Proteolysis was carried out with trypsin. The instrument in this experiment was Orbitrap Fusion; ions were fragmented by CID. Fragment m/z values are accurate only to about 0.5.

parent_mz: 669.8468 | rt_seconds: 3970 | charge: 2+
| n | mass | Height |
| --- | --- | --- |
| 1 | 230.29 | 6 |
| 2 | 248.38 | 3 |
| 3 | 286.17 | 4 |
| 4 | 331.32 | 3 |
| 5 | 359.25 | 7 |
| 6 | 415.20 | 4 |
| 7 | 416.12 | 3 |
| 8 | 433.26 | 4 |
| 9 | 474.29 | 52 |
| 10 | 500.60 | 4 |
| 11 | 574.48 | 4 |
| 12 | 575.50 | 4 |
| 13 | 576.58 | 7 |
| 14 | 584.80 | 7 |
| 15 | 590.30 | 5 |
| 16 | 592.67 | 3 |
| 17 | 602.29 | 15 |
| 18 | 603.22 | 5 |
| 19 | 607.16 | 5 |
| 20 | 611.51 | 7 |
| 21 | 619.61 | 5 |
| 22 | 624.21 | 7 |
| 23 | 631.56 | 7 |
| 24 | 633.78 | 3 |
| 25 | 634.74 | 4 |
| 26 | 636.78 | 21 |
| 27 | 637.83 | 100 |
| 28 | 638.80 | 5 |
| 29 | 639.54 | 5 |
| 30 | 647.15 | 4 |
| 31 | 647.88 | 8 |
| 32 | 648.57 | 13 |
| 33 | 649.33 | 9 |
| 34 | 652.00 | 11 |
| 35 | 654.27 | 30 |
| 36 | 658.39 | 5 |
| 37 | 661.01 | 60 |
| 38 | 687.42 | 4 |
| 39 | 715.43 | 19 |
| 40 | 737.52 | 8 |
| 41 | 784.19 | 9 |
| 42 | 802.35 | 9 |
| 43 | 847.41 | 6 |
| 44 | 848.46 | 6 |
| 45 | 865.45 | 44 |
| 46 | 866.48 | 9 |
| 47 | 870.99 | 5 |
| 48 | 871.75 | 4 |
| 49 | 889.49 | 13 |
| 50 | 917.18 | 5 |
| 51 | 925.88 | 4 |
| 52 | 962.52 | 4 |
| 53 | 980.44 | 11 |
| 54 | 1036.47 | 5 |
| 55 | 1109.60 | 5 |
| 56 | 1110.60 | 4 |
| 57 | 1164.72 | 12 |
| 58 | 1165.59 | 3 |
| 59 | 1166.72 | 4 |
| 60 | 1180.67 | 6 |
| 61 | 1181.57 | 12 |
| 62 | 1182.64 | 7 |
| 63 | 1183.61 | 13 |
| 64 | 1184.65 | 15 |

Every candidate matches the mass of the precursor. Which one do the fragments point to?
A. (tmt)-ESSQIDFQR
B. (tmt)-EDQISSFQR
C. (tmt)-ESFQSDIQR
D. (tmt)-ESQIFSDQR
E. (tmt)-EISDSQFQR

B, sequence (tmt)-EDQISSFQR.

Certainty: 99%
Annotation:
ion	m/z
prec-H2O++	661.01
b2	474.29
y7	865.45
b4	715.43
b3	602.29
b6	889.49
b8	1164.72
y8	980.44
y7 M+1	866.48
b5	802.35
y6	737.52
b1	359.25
y7-NH3	848.46
y7-H2O	847.41
b7	1036.47
b3 M+1	603.22
y2-NH3	286.17
a4	687.42
y8-H2O	962.52
b8 M+1	1165.59
a1	331.32